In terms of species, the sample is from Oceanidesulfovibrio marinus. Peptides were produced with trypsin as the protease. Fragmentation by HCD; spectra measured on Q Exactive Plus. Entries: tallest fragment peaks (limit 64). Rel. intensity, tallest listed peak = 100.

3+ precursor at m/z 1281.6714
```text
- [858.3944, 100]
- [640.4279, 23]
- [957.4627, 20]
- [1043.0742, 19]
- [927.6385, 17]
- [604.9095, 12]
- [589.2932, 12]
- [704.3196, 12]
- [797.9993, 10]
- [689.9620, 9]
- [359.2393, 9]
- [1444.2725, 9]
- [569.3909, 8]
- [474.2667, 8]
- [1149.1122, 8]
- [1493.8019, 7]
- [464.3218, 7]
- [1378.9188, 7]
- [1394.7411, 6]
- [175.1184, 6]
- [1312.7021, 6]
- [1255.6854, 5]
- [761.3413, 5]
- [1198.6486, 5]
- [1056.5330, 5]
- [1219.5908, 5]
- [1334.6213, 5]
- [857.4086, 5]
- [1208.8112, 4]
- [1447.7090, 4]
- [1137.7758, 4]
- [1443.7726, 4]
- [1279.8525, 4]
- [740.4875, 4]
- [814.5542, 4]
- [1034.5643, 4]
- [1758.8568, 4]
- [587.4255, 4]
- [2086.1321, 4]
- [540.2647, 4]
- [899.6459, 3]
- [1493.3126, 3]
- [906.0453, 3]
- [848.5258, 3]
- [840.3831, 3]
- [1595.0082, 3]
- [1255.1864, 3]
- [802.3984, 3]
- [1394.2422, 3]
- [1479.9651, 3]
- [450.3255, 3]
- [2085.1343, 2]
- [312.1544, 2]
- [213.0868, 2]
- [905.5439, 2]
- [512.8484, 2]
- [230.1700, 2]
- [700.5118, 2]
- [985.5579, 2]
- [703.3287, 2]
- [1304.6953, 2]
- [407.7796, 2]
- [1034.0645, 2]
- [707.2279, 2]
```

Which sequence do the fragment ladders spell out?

The 3+ precursor ion, m/z 1281.6714, has neutral mass 3841.992 Da.

y series, C-terminal end first, starting from the mass of water plus a proton (19.018):
y1 175.1184: +156.1006 = R
y3 359.2393: +184.1209 = a gap that may be A + L/I (this step gives no order)
y4 474.2667: +115.0274 = D
y5 589.2932: +115.0265 = D
y6 704.3196: +115.0264 = a gap consistent with D
y7 761.3413: +57.0217 = G
y8 858.3944: +97.0531 = P
y9 957.4627: +99.0683 = V
y10 1056.5330: +99.0703 = V
y11 1219.5908: +163.0578 = Y
y12 1334.6213: +115.0305 = D
y13 1447.7090: +113.0877 = L/I
y 1758.8568: +311.1478 = residues left unassigned
The gap from the last y ion to the whole peptide (MH+) is 2084.14, which corresponds to residues left unassigned

The b series goes from the N-terminus, and its starting value is a proton (1.007):
b1 587.4255: +586.4182 = K(+229.16) with the terminal +229.16
b2 700.5118: +113.0863 = L/I
b3 814.5542: +114.0424 = N
b4 927.6385: +113.0843 = L/I
b6 1137.7758: +210.1373 = a gap that may be L/I + P (this step gives no order)
b7 1208.8112: +71.0354 = A
b8 1279.8525: +71.0413 = A
b9 1378.9188: +99.0663 = V
b10 1479.9651: +101.0463 = T
b 2085.1343: +605.1692 = residues left unassigned

From these steps alone: [TMT6plex]-K[TMT6plex]LNL{210.1373}AAVT{605.1692}{311.1478}LDYVVPG{115.0264}DD{184.1209}R. L stands for leucine or isoleucine, which have the same mass.

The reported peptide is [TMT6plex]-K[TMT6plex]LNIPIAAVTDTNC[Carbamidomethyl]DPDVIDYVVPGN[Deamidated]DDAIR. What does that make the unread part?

- PI: calculated 210.137, observed 210.1373
- DTNC[Carbamidomethyl]D: calculated 605.175, observed 605.1692
- PDV: calculated 311.148, observed 311.1478
- N[Deamidated]: calculated 115.027, observed 115.0264
- AI: calculated 184.121, observed 184.1209
The whole peptide comes to 3841.981 Da, against 3841.992 measured.

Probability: 0.99
Peak identities: 175.1184 [y1], 213.0868 [internal DP], 230.1700 [intact tag], 312.1544 [internal PDV], 359.2393 [y3], 407.7796 [b3^2+], 464.3218 [b4^2+], 474.2667 [y4], 512.8484 [b5^2+], 540.2647 [internal PDVID], 569.3909 [b6^2+], 587.4255 [b1], 589.2932 [y5], 604.9095 [b7^2+], 640.4279 [b8^2+], 689.9620 [b9^2+], 700.5118 [b2], 703.3287 [internal PDVIDY], 704.3196 [y6], 740.4875 [b10^2+], 761.3413 [y7], 797.9993 [b11^2+], 814.5542 [b3], 840.3831 [y8-H2O], 848.5258 [b12^2+], 858.3944 [y8], 899.6459 [a4], 905.5439 [b13^2+], 906.0453 [b13^2+ isotope], 927.6385 [b4], 957.4627 [y9], 985.5579 [b14^2+], 1034.0645 [b15-H2O^2+], 1034.5643 [b15-NH3^2+], 1043.0742 [b15^2+], 1056.5330 [y10], 1137.7758 [b6], 1149.1122 [b17^2+], 1198.6486 [b18^2+], 1208.8112 [b7], 1219.5908 [y11], 1255.1864 [b19^2+], 1255.6854 [b19^2+ isotope], 1279.8525 [b8], 1312.7021 [b20^2+], 1334.6213 [y12], 1378.9188 [b9], 1394.2422 [b21^2+], 1394.7411 [b21^2+ isotope], 1443.7726 [b22^2+], 1444.2725 [b22^2+ isotope], 1447.7090 [y13], 1479.9651 [b10], 1493.3126 [b23^2+], 1493.8019 [b23^2+ isotope], 1758.8568 [y16], 2085.1343 [b15], 2086.1321 [b15 isotope]